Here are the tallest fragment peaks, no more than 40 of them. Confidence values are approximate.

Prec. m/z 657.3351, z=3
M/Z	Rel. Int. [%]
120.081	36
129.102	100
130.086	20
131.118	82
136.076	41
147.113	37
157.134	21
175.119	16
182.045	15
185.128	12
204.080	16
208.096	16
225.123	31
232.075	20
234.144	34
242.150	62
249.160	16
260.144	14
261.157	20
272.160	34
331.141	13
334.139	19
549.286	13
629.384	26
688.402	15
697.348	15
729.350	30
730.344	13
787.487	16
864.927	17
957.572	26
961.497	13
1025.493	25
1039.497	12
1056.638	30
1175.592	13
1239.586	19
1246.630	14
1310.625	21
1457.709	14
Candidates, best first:
  LQSAIFADVNSM(ox)KSDISK (0.90)
PTMs: oxidation on M12
Chemical formula: C84H140N22O30S
Calculated monoisotopic mass: 1968.9826 Da
Bonds covered: 8 of 17
Protein match: S-layer protein (Ferpe_1133, H9UCJ1)
Organism: Fervidobacterium pennivorans
Observed mass: 1968.983 Da
Order not fixed by the main ion series: L1-Q2, S3-I5, D8-V9, N10-K13, S14-I16
Peak identities:
y1 147.113
y2 234.144
y5 549.286
y9 1025.493
y11 1239.586
y12 1310.625
y13^2 729.350
y16^2 864.927
b2 242.150
y1-H2O 129.102
y1-NH3 130.086
y9-CH4SO 961.497
y11-CH4SO 1175.592
y12-CH4SO 1246.630
y13-CH4SO^2 697.348
b2-NH3 225.123
int(SAI) 272.160
int(FAD) 334.139
imm(F) 120.081

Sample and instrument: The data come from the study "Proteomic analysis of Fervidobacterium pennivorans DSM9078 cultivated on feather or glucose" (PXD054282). The sample was sourced from Fervidobacterium pennivorans DSM 9078. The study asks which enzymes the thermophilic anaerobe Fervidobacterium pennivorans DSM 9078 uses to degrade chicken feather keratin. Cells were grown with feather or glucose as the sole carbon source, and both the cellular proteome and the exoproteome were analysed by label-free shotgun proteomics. Sample conditions: strain: DSM 9078; genome: CP003260. The digesting enzyme was trypsin. MS used: Orbitrap Exploris 480.